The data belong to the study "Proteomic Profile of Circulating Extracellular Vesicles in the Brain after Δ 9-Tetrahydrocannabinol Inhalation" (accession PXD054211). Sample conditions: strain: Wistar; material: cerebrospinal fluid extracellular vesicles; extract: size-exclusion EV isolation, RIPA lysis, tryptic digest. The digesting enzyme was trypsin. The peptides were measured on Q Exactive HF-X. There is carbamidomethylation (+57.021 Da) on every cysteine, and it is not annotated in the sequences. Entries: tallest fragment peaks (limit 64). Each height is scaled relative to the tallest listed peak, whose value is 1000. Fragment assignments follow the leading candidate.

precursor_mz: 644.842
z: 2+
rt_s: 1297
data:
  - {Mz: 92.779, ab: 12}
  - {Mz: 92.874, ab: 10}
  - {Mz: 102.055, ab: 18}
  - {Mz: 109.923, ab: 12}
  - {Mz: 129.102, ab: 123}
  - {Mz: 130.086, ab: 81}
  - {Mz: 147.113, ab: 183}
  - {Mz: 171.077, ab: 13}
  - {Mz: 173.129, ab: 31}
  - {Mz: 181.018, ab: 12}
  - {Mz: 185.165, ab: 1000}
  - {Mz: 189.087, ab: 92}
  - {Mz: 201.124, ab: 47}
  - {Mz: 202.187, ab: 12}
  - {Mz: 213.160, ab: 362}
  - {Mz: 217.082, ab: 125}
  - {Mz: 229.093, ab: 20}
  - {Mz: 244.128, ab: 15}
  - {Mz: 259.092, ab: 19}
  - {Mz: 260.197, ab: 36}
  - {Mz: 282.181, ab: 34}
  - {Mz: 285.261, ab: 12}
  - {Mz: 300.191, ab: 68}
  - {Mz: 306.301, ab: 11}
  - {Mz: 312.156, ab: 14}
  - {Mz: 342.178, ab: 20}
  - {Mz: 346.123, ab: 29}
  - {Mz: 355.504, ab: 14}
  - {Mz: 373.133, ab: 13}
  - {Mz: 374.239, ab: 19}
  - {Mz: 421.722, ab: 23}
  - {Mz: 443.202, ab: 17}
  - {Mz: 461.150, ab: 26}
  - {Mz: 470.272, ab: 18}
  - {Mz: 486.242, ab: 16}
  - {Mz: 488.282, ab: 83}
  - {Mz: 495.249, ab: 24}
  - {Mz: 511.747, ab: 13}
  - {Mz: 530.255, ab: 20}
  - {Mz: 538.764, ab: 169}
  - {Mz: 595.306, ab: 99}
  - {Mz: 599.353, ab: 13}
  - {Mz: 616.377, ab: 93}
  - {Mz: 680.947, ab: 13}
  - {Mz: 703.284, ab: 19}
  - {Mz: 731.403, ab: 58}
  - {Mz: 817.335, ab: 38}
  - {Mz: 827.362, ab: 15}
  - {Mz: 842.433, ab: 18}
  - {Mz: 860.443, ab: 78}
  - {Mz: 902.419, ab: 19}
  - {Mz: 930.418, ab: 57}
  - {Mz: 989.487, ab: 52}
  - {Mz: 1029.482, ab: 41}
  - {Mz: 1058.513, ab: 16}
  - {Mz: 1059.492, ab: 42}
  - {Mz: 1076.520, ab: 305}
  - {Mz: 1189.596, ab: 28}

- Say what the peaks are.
  y1	147.113
y2	260.197
y3	374.239
y4	488.282
y5	616.377
y6	731.403
y7	860.443
y8	989.487
y8²⁺	495.249
y9	1076.520
y9²⁺	538.764
y10	1189.596
y10²⁺	595.306
b2	213.160
b3	300.191
b9	1029.482
y1-H2O	129.102
y1-NH3	130.086
y4-H2O	470.272
y5-NH3	599.353
y7-H2O	842.433
y7-H2O²⁺	421.722
y8-H2O²⁺	486.242
y9-H2O	1058.513
y9-NH3	1059.492
y9-NH3²⁺	530.255
b3-H2O	282.181
a2	185.165
internal-LS-CO	173.129
internal-SE-CO	189.087
internal-LS	201.124
internal-SE	217.082
internal-NN	229.093
internal-DK	244.128
internal-EE	259.092
internal-NNI	342.178
internal-SEE	346.123
internal-SEED	461.150
imm E	102.055

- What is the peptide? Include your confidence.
  VLSEEDKNNIK, 99%

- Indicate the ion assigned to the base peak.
  m/z 185.165 represents a2, namely the first 2 residues (VL), charge 1+, minus CO.

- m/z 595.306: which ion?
  The ion y10²⁺ accounts for m/z 595.306: the last 10 residues (LSEEDKNNIK), charge 2+.

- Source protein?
  Alpha globin (Hba-a3, A0A9K3Y8D0), residues 2 to 12.